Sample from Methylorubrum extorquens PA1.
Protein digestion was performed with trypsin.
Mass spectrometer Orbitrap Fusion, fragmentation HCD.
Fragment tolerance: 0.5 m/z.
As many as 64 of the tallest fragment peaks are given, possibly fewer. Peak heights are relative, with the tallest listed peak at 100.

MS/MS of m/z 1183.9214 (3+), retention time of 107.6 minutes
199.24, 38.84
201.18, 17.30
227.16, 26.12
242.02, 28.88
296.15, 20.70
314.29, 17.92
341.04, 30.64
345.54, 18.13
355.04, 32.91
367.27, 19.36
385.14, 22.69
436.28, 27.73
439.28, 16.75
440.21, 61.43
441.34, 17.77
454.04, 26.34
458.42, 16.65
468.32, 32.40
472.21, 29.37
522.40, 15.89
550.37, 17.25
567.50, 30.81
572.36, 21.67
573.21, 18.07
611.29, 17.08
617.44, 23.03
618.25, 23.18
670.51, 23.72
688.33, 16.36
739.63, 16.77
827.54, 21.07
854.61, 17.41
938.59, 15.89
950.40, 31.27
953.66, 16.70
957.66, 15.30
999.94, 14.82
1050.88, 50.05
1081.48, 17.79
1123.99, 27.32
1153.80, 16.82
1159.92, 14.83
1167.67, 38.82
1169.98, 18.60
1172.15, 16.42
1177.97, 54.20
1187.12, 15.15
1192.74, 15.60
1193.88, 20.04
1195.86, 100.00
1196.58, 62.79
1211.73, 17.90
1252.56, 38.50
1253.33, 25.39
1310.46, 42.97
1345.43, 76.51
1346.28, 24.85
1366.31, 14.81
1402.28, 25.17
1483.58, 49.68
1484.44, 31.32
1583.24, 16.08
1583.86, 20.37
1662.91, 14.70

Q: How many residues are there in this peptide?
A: The peptide is 33 residues long.

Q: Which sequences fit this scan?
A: ILSATVYLADIGSFAEMNAAWDAWVDKGNPPAR 0.99

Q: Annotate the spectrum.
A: 1195.86 y22++; 1345.43 y25++; 440.21 y4; 1177.97 parent-H2O+++; 1483.58 y27++; 199.24 a2; 1252.56 y23++; 468.32 b5-H2O; 950.40 y17++; 567.50 b6-H2O; 1123.99 y20++; 227.16 b2; 385.14 b4; 827.54 y15++; 296.15 b3-H2O; 367.27 b4-H2O; 314.29 b3; 441.34 y4 M+1; 854.61 y8; 611.29 y6; 739.63 y7; 953.66 y9; 1583.24 y29++

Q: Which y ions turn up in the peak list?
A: y4, y6, y7, y8, y9, y15, y17, y20, y22, y23, y25, y27 and y29.